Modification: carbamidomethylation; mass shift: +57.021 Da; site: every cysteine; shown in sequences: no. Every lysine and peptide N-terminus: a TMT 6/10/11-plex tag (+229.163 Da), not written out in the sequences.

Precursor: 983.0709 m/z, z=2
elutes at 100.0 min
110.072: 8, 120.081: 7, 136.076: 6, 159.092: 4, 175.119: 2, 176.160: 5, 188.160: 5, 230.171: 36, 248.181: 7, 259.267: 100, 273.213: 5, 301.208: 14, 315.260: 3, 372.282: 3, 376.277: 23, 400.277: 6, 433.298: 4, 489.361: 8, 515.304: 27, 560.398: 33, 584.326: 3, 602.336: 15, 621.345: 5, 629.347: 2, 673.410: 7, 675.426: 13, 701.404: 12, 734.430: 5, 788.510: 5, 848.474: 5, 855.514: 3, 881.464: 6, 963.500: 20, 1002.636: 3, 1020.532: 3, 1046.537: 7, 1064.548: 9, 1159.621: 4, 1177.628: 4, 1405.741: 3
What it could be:
* AVDSVFDTILDALK (prob. 99%)
Formula: C84[13C]8H151N17[15N]2O27 | Precursor error: +1.9 ppm | Matched intensity: 62% | Bonds covered: 13 of 13 | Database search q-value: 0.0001 | Protein: DNA-binding protein HU 1 (hbs, P08821) | Protein positions: 24-37 | Observed mass: 1964.127 Da | Residues the ladder does not order: none
Explained peaks:
376.277  y1 +K
489.361  y2 +L
560.398  y3 +A
675.426  y4 +D
788.510  y5 +L
1002.636  y7 +TI
301.208  b1 +A
400.277  b2 +V
515.304  b3 +D
602.336  b4 +S
701.404  b5 +V
848.474  b6 +F
963.500  b7 +D
1064.548  b8 +T
1177.628  b9 +I
1405.741  b11 +LD
584.326  b4-H2O
1046.537  b8-H2O
1159.621  b9-H2O
273.213  a1
372.282  a2
673.410  a5
120.081  imm F
230.171  whole tag

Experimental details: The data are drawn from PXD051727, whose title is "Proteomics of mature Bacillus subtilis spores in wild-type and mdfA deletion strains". Biological source: Bacillus subtilis PY79. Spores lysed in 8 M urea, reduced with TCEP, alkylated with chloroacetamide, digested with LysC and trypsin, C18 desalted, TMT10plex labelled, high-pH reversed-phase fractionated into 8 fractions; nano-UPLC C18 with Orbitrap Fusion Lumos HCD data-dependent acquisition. Recorded for this sample: strain: PY79; material: mature spores; extract: high pH reversed-phase peptide fraction; fraction: 4. Cleavage enzyme: trypsin.